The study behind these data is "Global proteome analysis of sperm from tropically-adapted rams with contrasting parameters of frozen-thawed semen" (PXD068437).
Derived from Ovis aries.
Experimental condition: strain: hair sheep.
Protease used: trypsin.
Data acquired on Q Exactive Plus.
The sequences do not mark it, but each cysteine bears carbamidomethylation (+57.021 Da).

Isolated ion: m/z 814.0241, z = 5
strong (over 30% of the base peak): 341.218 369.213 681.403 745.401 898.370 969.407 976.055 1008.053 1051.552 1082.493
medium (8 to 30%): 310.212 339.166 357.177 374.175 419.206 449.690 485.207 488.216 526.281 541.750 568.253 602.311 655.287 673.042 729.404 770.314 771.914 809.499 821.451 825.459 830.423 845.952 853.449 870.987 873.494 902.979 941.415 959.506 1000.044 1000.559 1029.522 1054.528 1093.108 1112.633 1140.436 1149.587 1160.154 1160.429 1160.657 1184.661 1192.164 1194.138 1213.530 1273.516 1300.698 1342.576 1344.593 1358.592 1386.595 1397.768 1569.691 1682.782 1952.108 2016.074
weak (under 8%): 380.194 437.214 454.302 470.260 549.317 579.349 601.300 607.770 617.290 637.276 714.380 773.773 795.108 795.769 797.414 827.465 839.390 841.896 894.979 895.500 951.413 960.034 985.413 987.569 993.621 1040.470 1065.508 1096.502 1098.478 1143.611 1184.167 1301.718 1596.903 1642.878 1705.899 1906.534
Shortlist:
  HLEGMSDQAIMELNLPTGIPIVYELDQALKPTKPM(ox)R selected as M+1 - 0.95
Mods: oxidation on M35; Calculated monoisotopic mass: 4064.0785 Da; Share of listed intensity explained: 66%; Bond coverage: 21 of 35; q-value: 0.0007; Species: Ovis aries
Ion assignments:
int(PIV) 310.212
int(ELN-H2O) 339.166
int(LNL) 341.218
int(ELN) 357.177
int(LPTG) 369.213
int(IME) 374.175
b3 380.194
y3 419.206
b4 437.214
b8 2+ 449.690
int(ELNL) 470.260
b9 2+ 485.207
int(MELN) 488.216
b10 2+ 541.750
b5 568.253
int(PTGIPI) 579.349
b6-H2O 637.276
b6 655.287
y6-CH4SO 681.403
y6 745.401
b7 770.314
y13 2+ 771.914
y21 3+ 795.108
y7-CH4SO 809.499
y14-CH4SO 2+ 821.451
b15 2+ 841.896
y14 2+ 853.449
y15-CH4SO 2+ 870.987
y7 873.494
b8 898.370
y15 2+ 902.979
a9 941.415
b9 969.407
y17-CH4SO 2+ 976.055
y9-CH4SO 993.621
y17 2+ 1008.053
b20-H2O 2+ 1065.508
b10 1082.493
y19 2+ 1093.108
y21-CH4SO 2+ 1160.154
y21-CH4SO 2+ M+1 1160.657
y21 2+ 1192.164
b11 1213.530
y11 1300.698
b12 1342.576
b14 1569.691
b15 1682.782
y14 1705.899